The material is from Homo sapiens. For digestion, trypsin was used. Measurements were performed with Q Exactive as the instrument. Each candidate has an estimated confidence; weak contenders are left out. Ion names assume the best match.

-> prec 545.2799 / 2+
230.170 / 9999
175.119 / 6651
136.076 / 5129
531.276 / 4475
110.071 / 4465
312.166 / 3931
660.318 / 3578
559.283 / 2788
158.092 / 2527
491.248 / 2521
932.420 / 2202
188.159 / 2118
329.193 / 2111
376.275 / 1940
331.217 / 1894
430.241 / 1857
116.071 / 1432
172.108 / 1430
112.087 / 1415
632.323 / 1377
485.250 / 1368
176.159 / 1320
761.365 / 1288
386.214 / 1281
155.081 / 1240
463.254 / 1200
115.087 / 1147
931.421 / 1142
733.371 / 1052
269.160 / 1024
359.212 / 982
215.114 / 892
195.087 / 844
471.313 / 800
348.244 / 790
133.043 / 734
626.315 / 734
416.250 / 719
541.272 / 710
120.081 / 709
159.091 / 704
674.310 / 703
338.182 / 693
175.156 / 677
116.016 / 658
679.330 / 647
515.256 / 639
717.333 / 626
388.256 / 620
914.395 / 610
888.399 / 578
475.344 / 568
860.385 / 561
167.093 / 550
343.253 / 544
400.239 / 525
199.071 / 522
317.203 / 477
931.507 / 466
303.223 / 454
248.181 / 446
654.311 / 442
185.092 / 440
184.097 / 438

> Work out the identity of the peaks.
175.119 is y1, 329.193 is y3, 430.241 is y4, 559.283 is y5, 674.310 is y6, 416.250 is b1, 531.276 is b2, 660.318 is b3, 761.365 is b4, 158.092 is y1-NH3, 215.114 is y2-NH3, 312.166 is y3-NH3, 541.272 is y5-H2O, 388.256 is a1, 632.323 is a3, 733.371 is a4, 112.087 is imm R-NH3, 159.091 is imm W, 230.170 is intact tag

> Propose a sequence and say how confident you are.
(tmt)-WDETPGR
Estimated probability: 99%

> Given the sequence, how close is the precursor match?
The calculated m/z is 545.2800, so the error is -0.1 ppm.

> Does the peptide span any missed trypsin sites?
No site was missed.

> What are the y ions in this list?
y1, y3, y4, y5 and y6.